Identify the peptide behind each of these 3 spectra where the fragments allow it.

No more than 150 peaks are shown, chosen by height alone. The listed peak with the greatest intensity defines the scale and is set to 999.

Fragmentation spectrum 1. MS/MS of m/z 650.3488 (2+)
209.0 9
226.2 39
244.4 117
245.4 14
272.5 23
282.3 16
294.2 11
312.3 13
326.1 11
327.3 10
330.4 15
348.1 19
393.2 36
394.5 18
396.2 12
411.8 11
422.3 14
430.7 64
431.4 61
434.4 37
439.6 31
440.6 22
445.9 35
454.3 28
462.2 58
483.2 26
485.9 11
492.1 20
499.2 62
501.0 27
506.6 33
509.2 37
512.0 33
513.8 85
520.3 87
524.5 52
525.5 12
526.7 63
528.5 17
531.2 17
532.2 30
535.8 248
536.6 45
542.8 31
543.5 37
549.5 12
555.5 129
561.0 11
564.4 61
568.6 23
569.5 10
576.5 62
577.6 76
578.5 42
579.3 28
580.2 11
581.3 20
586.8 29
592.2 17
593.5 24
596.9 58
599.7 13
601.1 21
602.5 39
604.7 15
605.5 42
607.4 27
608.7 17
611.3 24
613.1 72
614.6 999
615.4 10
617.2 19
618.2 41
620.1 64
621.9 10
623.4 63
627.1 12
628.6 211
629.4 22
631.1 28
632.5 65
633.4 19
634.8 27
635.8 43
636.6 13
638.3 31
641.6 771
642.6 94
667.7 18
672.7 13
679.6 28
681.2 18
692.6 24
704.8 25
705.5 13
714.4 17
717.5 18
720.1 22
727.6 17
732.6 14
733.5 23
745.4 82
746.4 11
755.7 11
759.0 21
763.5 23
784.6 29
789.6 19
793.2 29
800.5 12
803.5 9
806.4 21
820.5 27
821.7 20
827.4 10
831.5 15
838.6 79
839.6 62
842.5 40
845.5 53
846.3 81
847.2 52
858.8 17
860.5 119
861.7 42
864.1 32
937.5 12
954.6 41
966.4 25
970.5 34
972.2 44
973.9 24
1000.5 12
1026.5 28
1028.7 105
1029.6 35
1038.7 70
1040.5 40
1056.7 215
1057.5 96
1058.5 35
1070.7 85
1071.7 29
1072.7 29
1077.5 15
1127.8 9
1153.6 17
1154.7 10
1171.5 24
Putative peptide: AGTPLPGETPLPK with a sodium ion in place of a proton (+21.982 Da); the site is not settled
Probability: 0.90
Other candidates: none
Assignments:
y2-H2O	226.2
y2	244.4
y4	454.3
y10^2	535.8
y5	555.5
b7-H2O	576.5
y12^2	614.6
p-H2O^2	641.6
b8	745.4
b8 13C	746.4
y7	763.5
y8-H2O	842.5
b9	846.3
b9 13C	847.2
y8	860.5
a11	1028.7
b11-H2O	1038.7
b11	1056.7
b11 13C	1057.5
y10	1070.7
y10 13C	1071.7

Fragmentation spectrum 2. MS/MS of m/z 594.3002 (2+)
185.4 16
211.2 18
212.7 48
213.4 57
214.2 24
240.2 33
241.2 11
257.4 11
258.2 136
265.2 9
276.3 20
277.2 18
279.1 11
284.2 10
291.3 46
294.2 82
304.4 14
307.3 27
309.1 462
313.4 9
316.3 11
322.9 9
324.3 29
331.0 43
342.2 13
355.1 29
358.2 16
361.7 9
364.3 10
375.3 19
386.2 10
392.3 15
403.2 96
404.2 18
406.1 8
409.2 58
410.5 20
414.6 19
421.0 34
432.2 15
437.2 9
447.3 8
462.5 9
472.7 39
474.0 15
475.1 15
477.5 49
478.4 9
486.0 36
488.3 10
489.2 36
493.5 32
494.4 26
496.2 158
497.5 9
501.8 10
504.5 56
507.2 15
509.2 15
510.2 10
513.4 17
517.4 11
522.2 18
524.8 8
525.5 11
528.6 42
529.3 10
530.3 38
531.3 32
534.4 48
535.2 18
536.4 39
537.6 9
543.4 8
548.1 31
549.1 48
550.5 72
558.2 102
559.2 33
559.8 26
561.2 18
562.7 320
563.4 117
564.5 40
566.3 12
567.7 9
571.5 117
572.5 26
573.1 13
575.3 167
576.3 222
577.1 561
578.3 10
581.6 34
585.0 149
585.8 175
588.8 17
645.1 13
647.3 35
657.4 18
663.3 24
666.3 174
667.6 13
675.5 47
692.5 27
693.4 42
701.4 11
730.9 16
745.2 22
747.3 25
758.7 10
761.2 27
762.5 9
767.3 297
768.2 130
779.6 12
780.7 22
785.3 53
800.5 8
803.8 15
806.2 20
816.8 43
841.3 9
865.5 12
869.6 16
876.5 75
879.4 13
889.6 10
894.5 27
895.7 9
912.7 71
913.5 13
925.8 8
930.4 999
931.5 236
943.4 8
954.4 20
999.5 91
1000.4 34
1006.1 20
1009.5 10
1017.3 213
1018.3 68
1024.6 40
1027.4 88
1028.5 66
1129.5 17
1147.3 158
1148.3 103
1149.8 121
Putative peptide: (+57.02)-LSYTAVSDFK
Probability: 0.75
Other candidates: none
Assignments:
b2-H2O	240.2
b2	258.2
y2	294.2
b3-H2O	403.2
b3-H2O 13C	404.2
y3	409.2
y4	496.2
b5-H2O	575.3
y6	666.3
y7	767.3
y7 13C	768.2
b8	894.5
b8 13C	895.7
y8	930.4
y8 13C	931.5
y9-H2O	999.5

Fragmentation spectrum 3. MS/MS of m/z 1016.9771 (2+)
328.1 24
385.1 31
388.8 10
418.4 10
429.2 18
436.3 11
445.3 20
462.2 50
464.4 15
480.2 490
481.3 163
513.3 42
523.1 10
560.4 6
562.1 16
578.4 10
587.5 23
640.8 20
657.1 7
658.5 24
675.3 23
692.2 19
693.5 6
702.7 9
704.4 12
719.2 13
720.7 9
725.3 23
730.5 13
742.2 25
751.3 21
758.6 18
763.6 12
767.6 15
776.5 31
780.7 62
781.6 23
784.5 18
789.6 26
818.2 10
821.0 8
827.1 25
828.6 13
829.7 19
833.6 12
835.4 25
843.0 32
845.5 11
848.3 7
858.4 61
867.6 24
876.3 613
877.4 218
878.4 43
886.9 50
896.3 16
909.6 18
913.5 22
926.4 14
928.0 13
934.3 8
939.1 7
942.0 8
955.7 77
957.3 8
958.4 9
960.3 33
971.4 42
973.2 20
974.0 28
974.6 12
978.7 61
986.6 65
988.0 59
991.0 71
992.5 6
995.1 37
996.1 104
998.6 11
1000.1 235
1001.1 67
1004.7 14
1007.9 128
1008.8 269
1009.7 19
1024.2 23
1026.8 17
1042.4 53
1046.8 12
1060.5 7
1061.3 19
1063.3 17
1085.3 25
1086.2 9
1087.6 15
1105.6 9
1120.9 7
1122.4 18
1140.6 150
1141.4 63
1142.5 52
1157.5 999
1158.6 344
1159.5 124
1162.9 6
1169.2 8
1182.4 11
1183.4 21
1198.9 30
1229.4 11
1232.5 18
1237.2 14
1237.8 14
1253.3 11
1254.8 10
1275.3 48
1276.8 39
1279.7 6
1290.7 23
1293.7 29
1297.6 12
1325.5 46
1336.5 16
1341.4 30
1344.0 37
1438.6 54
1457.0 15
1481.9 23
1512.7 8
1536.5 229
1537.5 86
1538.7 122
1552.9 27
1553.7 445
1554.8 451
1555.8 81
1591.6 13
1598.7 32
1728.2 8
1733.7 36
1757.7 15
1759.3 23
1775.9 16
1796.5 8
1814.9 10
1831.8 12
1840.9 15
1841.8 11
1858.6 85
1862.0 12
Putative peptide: no reliable match

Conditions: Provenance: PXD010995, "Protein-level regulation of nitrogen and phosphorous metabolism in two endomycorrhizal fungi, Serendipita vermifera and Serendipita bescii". Species of origin: Serendipita vermifera MAFF 305830. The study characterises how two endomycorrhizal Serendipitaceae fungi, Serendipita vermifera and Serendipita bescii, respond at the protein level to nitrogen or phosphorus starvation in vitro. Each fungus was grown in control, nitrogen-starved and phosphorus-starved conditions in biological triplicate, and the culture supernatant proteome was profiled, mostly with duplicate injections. Fungal material lysed in SDS buffer, proteins TCA-precipitated, denatured, reduced and trypsin-digested; peptides analysed by two-dimensional LC-MS/MS on an LTQ Orbitrap. Enzymatic digestion was performed using trypsin. MS2 resolution: low (0.5 m/z tolerance).